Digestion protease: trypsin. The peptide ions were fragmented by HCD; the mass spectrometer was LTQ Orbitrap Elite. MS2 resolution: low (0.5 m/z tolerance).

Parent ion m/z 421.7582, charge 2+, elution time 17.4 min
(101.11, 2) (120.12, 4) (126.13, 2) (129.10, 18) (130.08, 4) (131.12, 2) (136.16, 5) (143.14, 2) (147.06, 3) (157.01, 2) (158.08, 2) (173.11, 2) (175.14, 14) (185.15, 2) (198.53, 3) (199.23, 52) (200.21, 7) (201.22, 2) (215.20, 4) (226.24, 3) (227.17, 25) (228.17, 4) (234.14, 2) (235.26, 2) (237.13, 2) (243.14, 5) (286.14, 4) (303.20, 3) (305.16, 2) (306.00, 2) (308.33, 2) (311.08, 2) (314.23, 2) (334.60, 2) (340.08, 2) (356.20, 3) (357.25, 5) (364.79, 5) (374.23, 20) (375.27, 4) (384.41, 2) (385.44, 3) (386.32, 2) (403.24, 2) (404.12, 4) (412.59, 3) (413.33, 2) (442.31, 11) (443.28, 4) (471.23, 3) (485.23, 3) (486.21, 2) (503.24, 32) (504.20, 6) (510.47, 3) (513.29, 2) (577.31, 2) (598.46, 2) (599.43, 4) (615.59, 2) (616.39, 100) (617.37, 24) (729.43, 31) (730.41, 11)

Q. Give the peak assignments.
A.
616.39,y5
199.23,a2
503.24,y4
729.43,y6
227.17,b2
617.37,y5 isotope
374.23,y3
175.14,y1
730.41,y6 isotope
504.20,y4 isotope
286.14,y2-17
375.27,y3 isotope
303.20,y2
485.23,y4-18
158.08,y1-17

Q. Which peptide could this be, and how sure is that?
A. ILLEAQR (near certain)

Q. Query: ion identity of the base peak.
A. For m/z 616.39, the assignment is y5: the last 5 residues (LEAQR), charge 1+.

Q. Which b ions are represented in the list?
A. b2.

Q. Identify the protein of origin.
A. H+-ATPase subunit H (Ccel_1879, B8I384, Ruminiclostridium cellulolyticum), residues 61 to 67.

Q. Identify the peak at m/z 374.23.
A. m/z 374.23 is y3: the last 3 residues (AQR), charge 1+.